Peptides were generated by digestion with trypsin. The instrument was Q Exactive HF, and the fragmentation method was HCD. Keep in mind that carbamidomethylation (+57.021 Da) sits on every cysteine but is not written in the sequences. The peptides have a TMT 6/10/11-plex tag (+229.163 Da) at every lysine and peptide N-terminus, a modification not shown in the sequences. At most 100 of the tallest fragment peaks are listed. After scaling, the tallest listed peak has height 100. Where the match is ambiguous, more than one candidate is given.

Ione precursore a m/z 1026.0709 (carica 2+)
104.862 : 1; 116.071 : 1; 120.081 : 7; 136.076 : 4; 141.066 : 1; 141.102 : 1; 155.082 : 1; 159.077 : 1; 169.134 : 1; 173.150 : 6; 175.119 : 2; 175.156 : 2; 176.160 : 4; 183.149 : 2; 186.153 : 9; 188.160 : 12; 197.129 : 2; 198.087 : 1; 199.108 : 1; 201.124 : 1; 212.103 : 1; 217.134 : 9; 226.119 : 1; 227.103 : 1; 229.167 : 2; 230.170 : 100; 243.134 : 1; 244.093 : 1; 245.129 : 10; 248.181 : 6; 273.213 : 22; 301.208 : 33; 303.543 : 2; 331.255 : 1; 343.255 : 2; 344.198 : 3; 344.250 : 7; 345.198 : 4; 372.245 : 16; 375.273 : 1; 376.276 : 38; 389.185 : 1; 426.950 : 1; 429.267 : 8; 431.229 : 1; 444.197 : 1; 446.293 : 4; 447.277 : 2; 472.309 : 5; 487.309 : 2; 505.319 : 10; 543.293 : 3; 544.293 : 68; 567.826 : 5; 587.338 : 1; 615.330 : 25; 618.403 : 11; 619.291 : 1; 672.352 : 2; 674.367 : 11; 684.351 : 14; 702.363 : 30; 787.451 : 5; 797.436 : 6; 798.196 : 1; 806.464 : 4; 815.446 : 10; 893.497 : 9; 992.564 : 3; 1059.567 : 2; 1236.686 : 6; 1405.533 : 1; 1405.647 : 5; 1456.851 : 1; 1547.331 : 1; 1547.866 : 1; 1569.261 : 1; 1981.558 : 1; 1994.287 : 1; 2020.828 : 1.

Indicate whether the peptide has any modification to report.
No.

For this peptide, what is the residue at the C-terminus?
K, that is, lysine.

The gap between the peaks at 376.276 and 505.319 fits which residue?
Gap of 129.043 observed, consistent with residue mass 129.043 for glutamate (E).

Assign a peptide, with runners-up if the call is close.
AAGDASLPFVSGMLEK [99%]

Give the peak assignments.
376.276: y1 +K, 505.319: y2 +E, 618.403: y3 +L, 806.464: y5 +GM, 893.497: y6 +S, 992.564: y7 +V, 1236.686: y9 +PF, 301.208: b1 +A, 372.245: b2 +A, 429.267: b3 +G, 544.293: b4 +D, 615.330: b5 +A, 702.363: b6 +S, 815.446: b7 +L, 1059.567: b9 +PF, 487.309: y2-H2O, 684.351: b6-H2O, 797.436: b7-H2O, 273.213: a1, 344.250: a2, 587.338: a5, 674.367: a6, 787.451: a7, 141.066: internal AS-H2O, 159.077: internal AS, 201.124: internal SL, 217.134: internal PF-CO, 243.134: internal LE, 244.093: internal AGD, 245.129: internal PF, 344.198: internal PFV, 389.185: internal SGML, 431.229: internal PFVS, 619.291: internal PFVSGM, 120.081: imm. F, 230.170: whole tag

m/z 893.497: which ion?
The signal at m/z 893.497 is annotated y6: the last 6 residues (SGMLEK), charge 1+.